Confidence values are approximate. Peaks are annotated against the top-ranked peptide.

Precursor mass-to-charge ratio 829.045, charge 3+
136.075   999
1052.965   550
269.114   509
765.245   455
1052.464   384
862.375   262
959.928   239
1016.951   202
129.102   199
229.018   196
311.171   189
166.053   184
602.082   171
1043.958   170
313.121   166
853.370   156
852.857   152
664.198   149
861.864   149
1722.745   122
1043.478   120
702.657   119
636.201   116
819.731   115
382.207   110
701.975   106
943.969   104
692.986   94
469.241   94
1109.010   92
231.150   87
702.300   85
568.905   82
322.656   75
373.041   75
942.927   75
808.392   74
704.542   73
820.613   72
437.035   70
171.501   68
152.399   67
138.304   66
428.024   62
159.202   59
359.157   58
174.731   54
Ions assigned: 136.075 (imm. Y), 269.114 (y2), 311.171 (PVN internal), 382.207 (PVNA internal), 852.857 (b16-H2O 2+), 861.864 (b16 2+), 959.928 (b18 2+), 1016.951 (b19 2+), 1043.478 (b20-H2O 2+), 1043.958 (b20-NH3 2+), 1052.464 (b20 2+), 1052.965 (b20 2+ 13C), 1109.010 (b21 2+), 1722.745 (b16)
Assignment: KDKEETEGNESSEATSPVNAIYS (about even, 60%) or none of these (about even, 40%)
Observed mass: 2484.113 Da

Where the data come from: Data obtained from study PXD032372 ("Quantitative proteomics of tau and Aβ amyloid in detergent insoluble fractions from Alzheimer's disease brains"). The sample was taken from Homo sapiens. Sample details: material: frontal cortex; clinical group: Alzheimer's disease. Proteins were digested with Lys-N. MS instrument: Orbitrap Eclipse | fragmentation: HCD.